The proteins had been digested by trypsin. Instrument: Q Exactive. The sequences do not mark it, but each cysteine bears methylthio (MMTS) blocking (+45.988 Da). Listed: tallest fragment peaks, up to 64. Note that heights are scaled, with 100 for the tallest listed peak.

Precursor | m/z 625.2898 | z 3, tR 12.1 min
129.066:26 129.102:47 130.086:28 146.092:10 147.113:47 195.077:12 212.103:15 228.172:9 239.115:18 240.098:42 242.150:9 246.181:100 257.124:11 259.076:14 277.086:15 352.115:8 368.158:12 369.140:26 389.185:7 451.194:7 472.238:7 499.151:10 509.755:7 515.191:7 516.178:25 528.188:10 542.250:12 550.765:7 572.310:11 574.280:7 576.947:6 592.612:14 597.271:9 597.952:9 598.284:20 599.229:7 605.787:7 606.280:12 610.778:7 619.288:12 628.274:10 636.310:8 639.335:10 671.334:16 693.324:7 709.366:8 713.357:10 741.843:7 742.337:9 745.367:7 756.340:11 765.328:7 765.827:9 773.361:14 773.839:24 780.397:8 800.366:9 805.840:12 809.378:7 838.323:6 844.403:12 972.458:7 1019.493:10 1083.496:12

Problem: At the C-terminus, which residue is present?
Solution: Lysine, K.

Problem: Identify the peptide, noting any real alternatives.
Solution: {"QQEM[Oxidation]LQQQAHM[Oxidation]QDVK": "99%"}

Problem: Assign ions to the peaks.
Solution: 147.113 [y1], 246.181 [y2], 636.310 [y5], 773.361 [y6], 844.403 [y7], 972.458 [y8], 550.765 [y9^2], 671.334 [y11^2], 809.378 [y13^2], 257.124 [b2], 129.102 [y1-H2O], 130.086 [y1-NH3], 228.172 [y2-H2O], 472.238 [y4-NH3], 709.366 [y6-CH4SO], 780.397 [y7-CH4SO], 542.250 [y9-NH3^2], 605.787 [y10-H2O^2], 606.280 [y10-NH3^2], 639.335 [y11-CH4SO^2], 800.366 [y13-H2O^2], 239.115 [b2-H2O], 240.098 [b2-NH3], 368.158 [b3-H2O], 369.140 [b3-NH3], 515.191 [b4-H2O], 516.178 [b4-NH3], 628.274 [b5-H2O], 756.340 [b6-H2O], 1083.496 [b9-H2O], 610.778 [b10-H2O^2], 805.840 [b13-H2O^2], 619.288 [p-H2O^3], 242.150 [internal LQ], 259.076 [internal EM[Oxidation]-H2O], 277.086 [internal EM[Oxidation]], 389.185 [internal M[Oxidation]LQ], 528.188 [internal HM[Oxidation]QD]

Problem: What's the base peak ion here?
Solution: m/z 246.181 is assigned as y2, that is, the last 2 residues (VK), charge 1+.

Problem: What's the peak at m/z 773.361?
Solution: m/z: 773.361 | Ion: y6 | Description: the last 6 residues (HMQDVK), charge 1+

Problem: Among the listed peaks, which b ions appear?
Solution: b2.